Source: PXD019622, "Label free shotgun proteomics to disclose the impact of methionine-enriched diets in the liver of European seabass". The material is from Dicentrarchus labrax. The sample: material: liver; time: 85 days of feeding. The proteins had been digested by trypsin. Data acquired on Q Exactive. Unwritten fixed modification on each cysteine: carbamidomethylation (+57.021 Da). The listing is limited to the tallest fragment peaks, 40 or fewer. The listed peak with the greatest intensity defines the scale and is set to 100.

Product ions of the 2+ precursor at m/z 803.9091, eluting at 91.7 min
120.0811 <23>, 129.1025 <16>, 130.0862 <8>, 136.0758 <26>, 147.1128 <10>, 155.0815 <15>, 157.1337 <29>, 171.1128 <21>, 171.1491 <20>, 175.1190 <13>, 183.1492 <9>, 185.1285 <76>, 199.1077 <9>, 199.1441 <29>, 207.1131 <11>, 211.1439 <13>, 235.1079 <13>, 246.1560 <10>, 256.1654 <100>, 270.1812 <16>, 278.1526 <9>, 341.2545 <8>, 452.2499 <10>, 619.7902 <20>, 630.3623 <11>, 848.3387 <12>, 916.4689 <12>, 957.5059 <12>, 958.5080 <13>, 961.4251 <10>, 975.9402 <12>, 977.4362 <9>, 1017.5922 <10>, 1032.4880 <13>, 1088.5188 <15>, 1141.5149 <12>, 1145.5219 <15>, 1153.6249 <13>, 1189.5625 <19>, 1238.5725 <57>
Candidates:
- ALALPGSAENEYIMK (confidence 90%)
Modified residues: none | Chemical formula: C71H115N17O23S | Calculated mass: 1605.8072 Da | Precursor mass error: -2.2 ppm | Backbone bonds with an ion: 6 of 14 | Neutral mass: 1605.804 Da
Peak labels: 129.1025: y1-H2O+; 130.0862: y1-NH3+; 136.0758: Y immonium; 147.1128: y1+; 155.0815: internal PG; 157.1337: a2+; 183.1492: internal LP-CO; 185.1285: b2+; 211.1439: internal LP; 256.1654: b3+; 278.1526: y2+; 619.7902: y11++; 1141.5149: y10+; 1238.5725: y11+